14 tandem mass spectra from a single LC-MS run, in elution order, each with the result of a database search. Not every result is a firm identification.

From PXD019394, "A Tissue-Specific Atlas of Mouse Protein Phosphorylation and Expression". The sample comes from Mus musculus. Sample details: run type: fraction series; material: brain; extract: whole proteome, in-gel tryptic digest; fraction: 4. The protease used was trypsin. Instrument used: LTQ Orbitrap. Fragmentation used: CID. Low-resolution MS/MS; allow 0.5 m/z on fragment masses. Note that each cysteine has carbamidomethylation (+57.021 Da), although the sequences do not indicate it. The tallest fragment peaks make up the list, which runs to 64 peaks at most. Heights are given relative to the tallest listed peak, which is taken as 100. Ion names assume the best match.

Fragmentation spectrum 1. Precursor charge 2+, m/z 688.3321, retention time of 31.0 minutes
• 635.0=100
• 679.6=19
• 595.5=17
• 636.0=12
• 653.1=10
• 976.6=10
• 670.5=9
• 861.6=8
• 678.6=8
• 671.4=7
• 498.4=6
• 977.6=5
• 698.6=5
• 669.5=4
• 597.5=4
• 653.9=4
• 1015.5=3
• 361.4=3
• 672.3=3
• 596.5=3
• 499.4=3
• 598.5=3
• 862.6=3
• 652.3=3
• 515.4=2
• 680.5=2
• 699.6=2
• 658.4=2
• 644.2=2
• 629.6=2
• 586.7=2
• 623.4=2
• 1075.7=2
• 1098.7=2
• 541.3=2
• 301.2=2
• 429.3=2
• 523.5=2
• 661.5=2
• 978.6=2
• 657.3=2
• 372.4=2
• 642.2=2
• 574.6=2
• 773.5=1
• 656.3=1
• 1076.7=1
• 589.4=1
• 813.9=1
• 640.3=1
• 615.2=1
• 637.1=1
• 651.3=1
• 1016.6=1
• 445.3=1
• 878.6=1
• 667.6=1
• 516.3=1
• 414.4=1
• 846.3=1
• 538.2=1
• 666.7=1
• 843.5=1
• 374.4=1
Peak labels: [(361.4, "y3 +SVR"), (597.5, "y5 +VH"), (698.6, "y6 +T"), (861.6, "y7 +Y"), (976.6, "y8 +D"), (595.5, "y10²⁺ +NV"), (653.1, "y11²⁺ +N[Deamidated]"), (515.4, "b5"), (1015.5, "b9"), (679.6, "precursor-H2O²⁺"), (516.3, "b5 iso1"), (699.6, "y6 iso1"), (862.6, "y7 iso1"), (977.6, "y8 iso1"), (1016.6, "b9 iso1")]
Proposed sequence: AN[Deamidated]NVDYTVHSVR
How sure: possible, 55%
Close rivals: ANN[Deamidated]VDYTVHSVR (possible, 45%)
Too few site-determining ions to place the modification firmly.

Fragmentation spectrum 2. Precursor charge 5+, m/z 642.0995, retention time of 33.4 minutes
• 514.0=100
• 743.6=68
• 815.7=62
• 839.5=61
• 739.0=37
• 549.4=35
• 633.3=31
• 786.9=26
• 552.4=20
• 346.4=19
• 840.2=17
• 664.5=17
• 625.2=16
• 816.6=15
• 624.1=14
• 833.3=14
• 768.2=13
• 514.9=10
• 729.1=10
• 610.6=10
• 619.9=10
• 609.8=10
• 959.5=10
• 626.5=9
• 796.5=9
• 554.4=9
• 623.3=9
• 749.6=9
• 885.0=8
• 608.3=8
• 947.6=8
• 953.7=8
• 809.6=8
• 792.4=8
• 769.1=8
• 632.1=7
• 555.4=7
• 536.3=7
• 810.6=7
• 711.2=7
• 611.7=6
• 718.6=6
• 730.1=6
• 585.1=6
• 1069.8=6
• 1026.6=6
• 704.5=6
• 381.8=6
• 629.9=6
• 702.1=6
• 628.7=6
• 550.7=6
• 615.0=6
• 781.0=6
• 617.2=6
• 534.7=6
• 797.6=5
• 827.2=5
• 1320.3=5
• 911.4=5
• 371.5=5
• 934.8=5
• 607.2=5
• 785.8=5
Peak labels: [(552.4, "y10²⁺"), (609.8, "y11²⁺ +D"), (729.1, "y20³⁺"), (815.7, "y23³⁺ +SGD"), (839.5, "y24³⁺ +A"), (885.0, "y25³⁺ +H"), (554.4, "b5"), (346.4, "b6²⁺ +H"), (381.8, "b7²⁺ +A"), (536.3, "b5-H2O")]
Proposed sequence: HVMSVHASGDASHTARDEVDAAESTPTDRR with an M+1 precursor
How sure: unlikely, 35%
Close rivals: none close

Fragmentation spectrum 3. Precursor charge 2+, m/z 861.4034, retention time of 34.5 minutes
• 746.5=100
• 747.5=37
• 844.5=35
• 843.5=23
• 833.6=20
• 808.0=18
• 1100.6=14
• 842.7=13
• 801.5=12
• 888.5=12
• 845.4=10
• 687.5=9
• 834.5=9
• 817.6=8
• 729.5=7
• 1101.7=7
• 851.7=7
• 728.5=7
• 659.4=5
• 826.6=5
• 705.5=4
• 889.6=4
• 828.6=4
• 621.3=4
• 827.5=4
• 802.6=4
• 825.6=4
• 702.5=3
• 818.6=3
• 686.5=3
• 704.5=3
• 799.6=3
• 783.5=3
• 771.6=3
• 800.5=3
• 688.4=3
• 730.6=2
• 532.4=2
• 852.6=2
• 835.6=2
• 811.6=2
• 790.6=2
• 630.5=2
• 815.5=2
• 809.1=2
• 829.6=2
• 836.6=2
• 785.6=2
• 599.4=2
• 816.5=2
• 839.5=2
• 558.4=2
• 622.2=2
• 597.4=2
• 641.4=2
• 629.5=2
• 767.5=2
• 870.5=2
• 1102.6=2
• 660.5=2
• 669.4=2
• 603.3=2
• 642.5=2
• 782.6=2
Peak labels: -
Proposed sequence: unassigned

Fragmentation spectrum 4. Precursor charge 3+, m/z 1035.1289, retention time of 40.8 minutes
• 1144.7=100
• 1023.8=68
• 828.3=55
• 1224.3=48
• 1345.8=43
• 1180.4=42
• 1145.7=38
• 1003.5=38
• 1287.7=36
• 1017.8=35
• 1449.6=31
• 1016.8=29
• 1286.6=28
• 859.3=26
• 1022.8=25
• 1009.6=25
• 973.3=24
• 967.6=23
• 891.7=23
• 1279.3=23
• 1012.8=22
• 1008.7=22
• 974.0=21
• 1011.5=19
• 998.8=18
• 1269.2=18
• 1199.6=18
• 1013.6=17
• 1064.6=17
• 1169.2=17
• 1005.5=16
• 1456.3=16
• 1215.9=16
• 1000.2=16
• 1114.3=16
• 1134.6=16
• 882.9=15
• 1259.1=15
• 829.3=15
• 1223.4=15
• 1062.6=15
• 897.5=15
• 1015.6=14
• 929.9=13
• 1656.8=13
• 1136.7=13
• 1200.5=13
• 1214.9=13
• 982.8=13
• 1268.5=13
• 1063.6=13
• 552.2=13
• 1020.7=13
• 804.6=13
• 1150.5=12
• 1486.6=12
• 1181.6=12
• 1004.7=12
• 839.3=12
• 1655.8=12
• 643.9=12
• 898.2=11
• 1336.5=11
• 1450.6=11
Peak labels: [(804.6, "y7"), (1062.6, "y9 +EE"), (1199.6, "y10 +H"), (1286.6, "y11 +S"), (643.9, "y11²⁺"), (1486.6, "y13 +TV"), (828.3, "y15²⁺ +PA"), (967.6, "y17²⁺ +E[Cation:Na]Q"), (1144.7, "y20²⁺ +PEQ"), (1180.4, "y21²⁺ +A"), (1223.4, "y22²⁺ +S"), (1287.7, "y23²⁺ +Q"), (973.3, "y26³⁺ +EVD"), (1449.6, "b13"), (1150.5, "b21²⁺"), (1268.5, "y11-H2O"), (1456.3, "b27-H2O²⁺"), (1200.5, "y10 iso1"), (1450.6, "b13 iso1")]
Proposed sequence: GEEVDQSAPEQEQPATVSHEEEQASTIR and a sodium ion in place of a proton (+21.982 Da), position not fixed by the fragments
How sure: probable, 90%
Close rivals: none close

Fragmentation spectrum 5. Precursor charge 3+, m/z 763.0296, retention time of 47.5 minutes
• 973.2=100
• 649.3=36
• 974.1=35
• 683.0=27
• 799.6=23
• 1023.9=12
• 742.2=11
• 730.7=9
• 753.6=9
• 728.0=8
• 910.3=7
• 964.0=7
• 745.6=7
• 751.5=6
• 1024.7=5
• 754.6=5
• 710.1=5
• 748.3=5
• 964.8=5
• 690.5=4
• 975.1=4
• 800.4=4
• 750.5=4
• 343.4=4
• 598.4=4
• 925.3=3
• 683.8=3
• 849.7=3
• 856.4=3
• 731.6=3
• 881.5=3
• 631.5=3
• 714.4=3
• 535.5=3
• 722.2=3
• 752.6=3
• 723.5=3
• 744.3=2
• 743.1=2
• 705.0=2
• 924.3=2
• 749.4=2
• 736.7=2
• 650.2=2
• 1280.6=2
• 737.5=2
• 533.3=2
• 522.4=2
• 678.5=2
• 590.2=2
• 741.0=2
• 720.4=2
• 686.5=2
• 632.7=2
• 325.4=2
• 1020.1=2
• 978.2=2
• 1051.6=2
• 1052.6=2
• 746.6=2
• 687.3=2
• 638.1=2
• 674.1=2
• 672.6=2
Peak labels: [(590.2, "y5"), (799.6, "y14²⁺"), (924.3, "y16²⁺ +SY"), (973.2, "y17²⁺ +P"), (649.3, "y17³⁺"), (1023.9, "y18²⁺ +T"), (683.0, "y18³⁺"), (690.5, "b7"), (742.2, "y13-H2O²⁺ or y13-NH3²⁺")]
Proposed sequence: AGITPSYPQGSSWEHVSN[Deamidated]NVR
How sure: unlikely, 30%
Close rivals: AGITPSYPQGSSWEHVSNN[Deamidated]VR (unlikely, 30%)
Too few site-determining ions to place the modification firmly.

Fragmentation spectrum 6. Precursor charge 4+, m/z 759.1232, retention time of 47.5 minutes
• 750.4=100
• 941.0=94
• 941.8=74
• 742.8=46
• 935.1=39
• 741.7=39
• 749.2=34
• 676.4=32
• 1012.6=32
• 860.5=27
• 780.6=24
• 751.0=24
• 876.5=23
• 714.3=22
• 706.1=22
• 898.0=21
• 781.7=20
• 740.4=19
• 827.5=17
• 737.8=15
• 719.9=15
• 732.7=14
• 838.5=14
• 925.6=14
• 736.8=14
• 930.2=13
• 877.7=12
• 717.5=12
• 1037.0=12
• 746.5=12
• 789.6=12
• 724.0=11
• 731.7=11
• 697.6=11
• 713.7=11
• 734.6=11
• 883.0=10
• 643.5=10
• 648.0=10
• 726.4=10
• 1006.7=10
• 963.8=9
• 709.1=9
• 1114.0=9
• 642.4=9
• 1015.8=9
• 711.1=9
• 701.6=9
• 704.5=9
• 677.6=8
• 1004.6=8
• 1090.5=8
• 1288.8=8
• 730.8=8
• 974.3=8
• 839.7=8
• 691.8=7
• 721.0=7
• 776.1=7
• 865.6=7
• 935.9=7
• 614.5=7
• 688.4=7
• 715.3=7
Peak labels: [(676.4, "y5"), (789.6, "y6 +L"), (876.5, "y7 +S"), (1004.6, "y8 +Q"), (751.0, "y13²⁺"), (1015.8, "y17²⁺"), (749.2, "y19³⁺ +SQ"), (941.0, "y24³⁺"), (677.6, "y5 iso1"), (877.7, "y7 iso1")]
Proposed sequence: LVEIVHPSQEEDRHSNASQSLCEIVR with an M+1 precursor
How sure: unlikely, 35%
Close rivals: LVEIVHPSQEEDRHSN[Deamidated]ASQSLCEIVR (unlikely, 20%); LVEIVHPSQEEDRHSNASQ[Deamidated]SLCEIVR (unlikely, 15%); LVEIVHPSQ[Deamidated]EEDRHSNASQSLCEIVR (unlikely, 10%)

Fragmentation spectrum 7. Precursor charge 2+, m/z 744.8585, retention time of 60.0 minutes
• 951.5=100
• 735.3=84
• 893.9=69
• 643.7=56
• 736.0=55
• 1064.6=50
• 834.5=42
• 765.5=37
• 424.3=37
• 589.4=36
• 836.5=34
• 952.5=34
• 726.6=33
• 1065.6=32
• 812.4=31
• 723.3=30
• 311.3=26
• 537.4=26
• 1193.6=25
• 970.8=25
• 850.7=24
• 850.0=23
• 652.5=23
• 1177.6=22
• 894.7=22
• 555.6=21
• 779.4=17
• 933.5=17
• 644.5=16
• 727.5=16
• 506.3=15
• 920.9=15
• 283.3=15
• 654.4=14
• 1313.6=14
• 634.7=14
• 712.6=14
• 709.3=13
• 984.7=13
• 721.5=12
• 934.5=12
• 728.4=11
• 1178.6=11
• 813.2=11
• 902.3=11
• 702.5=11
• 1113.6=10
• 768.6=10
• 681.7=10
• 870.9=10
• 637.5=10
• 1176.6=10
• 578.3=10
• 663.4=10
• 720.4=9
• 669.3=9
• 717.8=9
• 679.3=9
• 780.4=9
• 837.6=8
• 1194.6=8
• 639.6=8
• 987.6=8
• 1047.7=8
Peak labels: [(765.5, "y6"), (836.5, "y7 +A"), (951.5, "y8 +D"), (1064.6, "y9 +L"), (1177.6, "y10 +L"), (589.4, "y10²⁺"), (311.3, "b2 +YF"), (424.3, "b3 +L"), (537.4, "b4 +L"), (652.5, "b5 +D"), (723.3, "b6 +A"), (1113.6, "b9 +DM[Oxidation]Q"), (1313.6, "b11 +SL"), (283.3, "a2"), (735.3, "precursor-H2O²⁺"), (837.6, "y7 iso1"), (952.5, "y8 iso1"), (1065.6, "y9 iso1"), (1178.6, "y10 iso1")]
Proposed sequence: YFLLDADM[Oxidation]QSLR with an M+1 precursor
How sure: probable, 90%
Close rivals: none close

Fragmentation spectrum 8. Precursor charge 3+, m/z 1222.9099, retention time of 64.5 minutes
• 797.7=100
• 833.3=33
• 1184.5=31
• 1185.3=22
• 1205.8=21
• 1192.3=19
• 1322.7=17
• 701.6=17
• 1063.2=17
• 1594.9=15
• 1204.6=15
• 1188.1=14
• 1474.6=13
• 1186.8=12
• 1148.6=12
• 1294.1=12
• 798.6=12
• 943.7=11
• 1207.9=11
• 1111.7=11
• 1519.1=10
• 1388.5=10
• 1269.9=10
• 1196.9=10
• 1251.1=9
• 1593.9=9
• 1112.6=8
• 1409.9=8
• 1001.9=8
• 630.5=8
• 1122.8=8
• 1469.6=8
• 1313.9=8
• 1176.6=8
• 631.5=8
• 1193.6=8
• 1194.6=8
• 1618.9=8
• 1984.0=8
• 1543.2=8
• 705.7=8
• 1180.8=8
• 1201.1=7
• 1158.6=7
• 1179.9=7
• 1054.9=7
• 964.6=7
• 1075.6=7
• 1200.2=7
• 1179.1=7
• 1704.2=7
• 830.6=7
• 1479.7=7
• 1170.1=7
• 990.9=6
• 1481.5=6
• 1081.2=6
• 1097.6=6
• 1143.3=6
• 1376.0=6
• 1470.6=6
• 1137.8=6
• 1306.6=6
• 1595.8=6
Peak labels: [(630.5, "y5"), (701.6, "y6 +A"), (830.6, "y7 +E"), (943.7, "y8 +L"), (1111.7, "y10 +PA"), (1594.9, "y15"), (833.3, "y16²⁺ +A"), (1097.6, "y22²⁺"), (1205.8, "y24²⁺ +SE"), (1001.9, "b21²⁺"), (1479.7, "y14-H2O"), (1196.9, "y24-H2O²⁺"), (1984.0, "b21-H2O"), (1269.9, "y26²⁺ or b27-H2O²⁺"), (1112.6, "y10 iso1"), (1595.8, "y15 iso1")]
Proposed sequence: GFPELALGTQDAGSEGAADDVAPSSPN[Deamidated]PALEAPTQER
How sure: possible, 50%
Close rivals: GFPELALGTQ[Deamidated]DAGSEGAADDVAPSSPNPALEAPTQER (unlikely, 10%); GFPELALGTQDAGSEGAADDVAPSSPNPALEAPTQER with an M+1 precursor (unlikely, 5%)

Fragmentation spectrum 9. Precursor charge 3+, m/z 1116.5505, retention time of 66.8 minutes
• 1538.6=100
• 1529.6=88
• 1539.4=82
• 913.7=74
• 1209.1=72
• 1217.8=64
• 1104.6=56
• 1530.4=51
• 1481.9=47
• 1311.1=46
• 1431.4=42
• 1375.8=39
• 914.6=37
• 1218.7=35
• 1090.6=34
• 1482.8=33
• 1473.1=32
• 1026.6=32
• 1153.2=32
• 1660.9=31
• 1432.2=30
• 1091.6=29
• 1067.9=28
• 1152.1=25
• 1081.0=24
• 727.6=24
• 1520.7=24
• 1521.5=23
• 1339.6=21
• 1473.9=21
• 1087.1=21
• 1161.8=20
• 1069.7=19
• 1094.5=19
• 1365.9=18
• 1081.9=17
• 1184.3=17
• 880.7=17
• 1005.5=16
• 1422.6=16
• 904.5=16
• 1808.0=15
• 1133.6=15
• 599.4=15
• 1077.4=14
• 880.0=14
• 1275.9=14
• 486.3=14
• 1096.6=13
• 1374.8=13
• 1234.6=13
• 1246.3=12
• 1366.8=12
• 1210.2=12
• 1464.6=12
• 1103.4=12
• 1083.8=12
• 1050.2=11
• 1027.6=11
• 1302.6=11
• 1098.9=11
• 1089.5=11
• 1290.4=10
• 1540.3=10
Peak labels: [(486.3, "y4"), (599.4, "y5 +L"), (727.6, "y7 +GA"), (1026.6, "y10 +LGE"), (1104.6, "b19²⁺"), (1217.8, "b21²⁺ +LL"), (1246.3, "b22²⁺ +G"), (1374.8, "b25²⁺ +EGA"), (1431.4, "b26²⁺ +L"), (1481.9, "b27²⁺ +T"), (1538.6, "b28²⁺ +I"), (904.5, "y17-H2O²⁺"), (1133.6, "b10-NH3"), (1152.1, "b20-H2O²⁺"), (1365.9, "b25-H2O²⁺"), (913.7, "y9 or y17²⁺"), (1339.6, "y13 or b24²⁺"), (1027.6, "y10 iso1")]
Proposed sequence: QPTTHPEETEEELTEQQEALLGEGALTIPR with an M+1 precursor
How sure: likely, 70%
Close rivals: Q[Deamidated]PTTHPEETEEELTEQQEALLGEGALTIPR (unlikely, 10%)

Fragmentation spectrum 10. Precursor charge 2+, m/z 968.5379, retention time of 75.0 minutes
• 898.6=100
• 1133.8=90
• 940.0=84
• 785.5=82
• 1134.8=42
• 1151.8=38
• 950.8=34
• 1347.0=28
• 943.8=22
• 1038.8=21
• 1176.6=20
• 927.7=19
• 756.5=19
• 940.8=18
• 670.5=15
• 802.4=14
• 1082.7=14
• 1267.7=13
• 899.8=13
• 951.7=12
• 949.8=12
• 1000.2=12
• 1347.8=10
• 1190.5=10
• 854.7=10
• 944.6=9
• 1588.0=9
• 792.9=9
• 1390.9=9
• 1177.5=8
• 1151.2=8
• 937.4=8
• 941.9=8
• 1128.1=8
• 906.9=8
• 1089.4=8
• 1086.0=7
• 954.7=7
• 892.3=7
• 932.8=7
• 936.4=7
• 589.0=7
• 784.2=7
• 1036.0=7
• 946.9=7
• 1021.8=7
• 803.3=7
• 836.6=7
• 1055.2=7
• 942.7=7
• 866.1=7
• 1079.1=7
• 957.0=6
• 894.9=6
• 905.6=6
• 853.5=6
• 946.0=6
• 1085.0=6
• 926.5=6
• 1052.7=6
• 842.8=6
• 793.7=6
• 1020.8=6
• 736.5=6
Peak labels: [(670.5, "y6"), (785.5, "y7 +N[Deamidated]"), (898.6, "y8 +I"), (1082.7, "y10 +IA"), (1267.7, "y12 +NA"), (854.7, "b8"), (1038.8, "b10 +IA"), (1151.8, "b11 +I"), (1588.0, "b15"), (836.6, "b8-H2O"), (1020.8, "b10-H2O"), (1021.8, "b10-NH3"), (1133.8, "b11-H2O"), (1134.8, "b11-H2O iso1")]
Proposed sequence: TLELLVNAIAIN[Deamidated]SAYTTK
How sure: unlikely, 35%
Close rivals: none close

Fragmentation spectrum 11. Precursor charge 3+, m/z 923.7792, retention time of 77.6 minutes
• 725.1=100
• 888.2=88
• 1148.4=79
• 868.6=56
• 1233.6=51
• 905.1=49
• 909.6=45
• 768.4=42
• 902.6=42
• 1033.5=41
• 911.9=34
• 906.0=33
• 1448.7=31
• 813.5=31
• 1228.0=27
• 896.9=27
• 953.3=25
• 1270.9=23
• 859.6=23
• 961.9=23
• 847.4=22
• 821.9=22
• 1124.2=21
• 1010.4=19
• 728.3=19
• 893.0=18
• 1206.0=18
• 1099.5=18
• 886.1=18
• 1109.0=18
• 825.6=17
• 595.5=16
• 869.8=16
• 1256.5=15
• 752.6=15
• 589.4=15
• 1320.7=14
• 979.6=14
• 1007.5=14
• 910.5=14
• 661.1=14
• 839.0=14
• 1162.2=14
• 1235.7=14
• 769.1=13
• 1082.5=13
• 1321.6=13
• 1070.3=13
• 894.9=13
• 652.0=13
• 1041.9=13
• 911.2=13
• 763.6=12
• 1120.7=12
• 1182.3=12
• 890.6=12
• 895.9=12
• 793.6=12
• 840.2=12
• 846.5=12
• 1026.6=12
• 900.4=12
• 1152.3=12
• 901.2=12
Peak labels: [(847.4, "y6"), (1033.5, "y7 +W"), (1448.7, "y11"), (725.1, "y11²⁺"), (768.4, "y12²⁺ +S"), (1228.0, "y20²⁺"), (1007.5, "b9"), (1120.7, "b10 +L"), (1320.7, "b12 +LS"), (661.1, "b12²⁺"), (868.6, "b16²⁺"), (961.9, "b17²⁺ +W"), (1082.5, "b19²⁺ +QN"), (652.0, "b12-H2O²⁺"), (1321.6, "b12 iso1")]
Proposed sequence: SLLPEHGCLLLSPGNFWQNDWER with an M+1 precursor
How sure: probable, 90%
Close rivals: none close

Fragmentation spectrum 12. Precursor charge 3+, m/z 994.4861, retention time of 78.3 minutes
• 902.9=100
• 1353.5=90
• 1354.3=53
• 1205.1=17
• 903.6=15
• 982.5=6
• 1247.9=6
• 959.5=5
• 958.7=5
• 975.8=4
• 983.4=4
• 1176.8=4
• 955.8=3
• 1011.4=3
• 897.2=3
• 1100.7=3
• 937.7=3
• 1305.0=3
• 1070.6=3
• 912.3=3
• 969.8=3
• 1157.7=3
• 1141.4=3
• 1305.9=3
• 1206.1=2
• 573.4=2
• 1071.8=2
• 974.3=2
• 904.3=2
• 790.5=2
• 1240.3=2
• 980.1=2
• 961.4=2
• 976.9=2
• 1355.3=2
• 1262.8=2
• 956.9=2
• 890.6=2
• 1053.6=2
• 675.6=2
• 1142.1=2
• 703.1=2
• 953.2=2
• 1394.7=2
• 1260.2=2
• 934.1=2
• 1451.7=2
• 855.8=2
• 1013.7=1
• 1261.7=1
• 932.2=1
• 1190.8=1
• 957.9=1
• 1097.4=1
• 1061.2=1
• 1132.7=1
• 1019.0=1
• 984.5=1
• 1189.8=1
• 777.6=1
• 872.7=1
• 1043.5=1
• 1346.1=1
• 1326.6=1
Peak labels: [(1011.4, "y17²⁺"), (1141.4, "y19²⁺ +CV"), (1176.8, "y20²⁺ +A"), (1205.1, "y21²⁺ +G"), (902.9, "y24³⁺ +PSL"), (573.4, "b5"), (1353.5, "b24²⁺ or y24²⁺")]
Proposed sequence: FQPSLGACVVELQFPSHWFSQ[Deamidated]SATTR
How sure: unlikely, 35%
Close rivals: FQPSLGACVVELQ[Deamidated]FPSHWFSQSATTR (unlikely, 30%)
Too few site-determining ions to place the modification firmly.

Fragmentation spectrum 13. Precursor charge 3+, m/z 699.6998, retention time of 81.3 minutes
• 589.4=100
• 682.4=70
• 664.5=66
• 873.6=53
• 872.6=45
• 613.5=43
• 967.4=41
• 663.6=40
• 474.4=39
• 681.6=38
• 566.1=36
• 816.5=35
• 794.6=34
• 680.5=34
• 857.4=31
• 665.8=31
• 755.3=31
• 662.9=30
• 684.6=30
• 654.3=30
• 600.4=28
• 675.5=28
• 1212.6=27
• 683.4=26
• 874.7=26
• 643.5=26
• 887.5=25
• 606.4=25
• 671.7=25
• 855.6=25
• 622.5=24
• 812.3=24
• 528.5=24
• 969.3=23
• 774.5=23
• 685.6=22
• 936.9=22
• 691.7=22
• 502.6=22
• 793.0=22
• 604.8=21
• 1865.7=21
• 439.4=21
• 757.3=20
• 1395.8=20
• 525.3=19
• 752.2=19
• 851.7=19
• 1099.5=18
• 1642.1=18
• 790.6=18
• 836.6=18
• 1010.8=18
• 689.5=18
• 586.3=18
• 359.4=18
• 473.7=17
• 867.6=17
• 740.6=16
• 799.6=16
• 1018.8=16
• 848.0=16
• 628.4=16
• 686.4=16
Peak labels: [(359.4, "y3 +PSR"), (474.4, "y4 +D"), (589.4, "y5 +D"), (613.5, "y11²⁺"), (691.7, "y13²⁺ +GV"), (799.6, "y15²⁺ +TN[Deamidated]"), (872.6, "b8"), (606.4, "b11²⁺ +PIE"), (1395.8, "b13 +IA"), (755.3, "b14²⁺ +L"), (790.6, "y15-H2O²⁺"), (855.6, "b8-NH3"), (689.5, "b13-H2O²⁺"), (662.9, "y12²⁺ or b12²⁺")]
Proposed sequence: ISWLTN[Deamidated]GVPIEIALDDPSR
How sure: likely, 75%
Close rivals: none close

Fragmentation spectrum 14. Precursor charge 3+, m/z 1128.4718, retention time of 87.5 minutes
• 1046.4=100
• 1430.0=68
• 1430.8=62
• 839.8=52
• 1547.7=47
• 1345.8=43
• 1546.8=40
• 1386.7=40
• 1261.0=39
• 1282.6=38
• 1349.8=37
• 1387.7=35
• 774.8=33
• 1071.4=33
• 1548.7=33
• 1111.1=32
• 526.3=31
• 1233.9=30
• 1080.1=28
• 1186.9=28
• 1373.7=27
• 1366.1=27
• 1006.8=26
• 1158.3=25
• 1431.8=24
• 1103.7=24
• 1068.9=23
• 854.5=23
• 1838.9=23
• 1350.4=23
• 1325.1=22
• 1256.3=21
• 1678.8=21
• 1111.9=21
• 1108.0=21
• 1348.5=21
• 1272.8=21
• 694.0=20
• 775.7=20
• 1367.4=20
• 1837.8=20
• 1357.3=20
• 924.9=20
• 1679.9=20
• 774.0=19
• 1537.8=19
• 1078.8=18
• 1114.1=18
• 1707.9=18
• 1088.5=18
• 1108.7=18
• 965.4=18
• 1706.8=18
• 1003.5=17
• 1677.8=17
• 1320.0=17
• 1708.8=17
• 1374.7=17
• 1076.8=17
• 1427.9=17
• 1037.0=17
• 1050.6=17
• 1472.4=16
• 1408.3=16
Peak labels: [(1386.7, "y12"), (694.0, "y12²⁺"), (1546.8, "y13 +C"), (774.0, "y13²⁺"), (1677.8, "y14 +M"), (839.8, "y14²⁺"), (924.9, "y16²⁺ +GI"), (1430.0, "y24²⁺"), (526.3, "b5"), (1373.7, "b12"), (1706.8, "b15 +YGI"), (1837.8, "b16 +M"), (1472.4, "b26²⁺"), (1537.8, "b27²⁺ +M"), (1427.9, "b25-H2O²⁺"), (1374.7, "b12 iso1"), (1387.7, "y12 iso1"), (1547.7, "y13 iso1"), (1707.9, "b15 iso1"), (1838.9, "b16 iso1")]
Proposed sequence: TDPLVQEN[Deamidated]GCEEYGIMCPMEEVMSAAMYK
How sure: likely, 65%
Close rivals: TDPLVQ[Deamidated]ENGCEEYGIMCPMEEVMSAAMYK (unlikely, 5%)
Too few site-determining ions to place the modification firmly.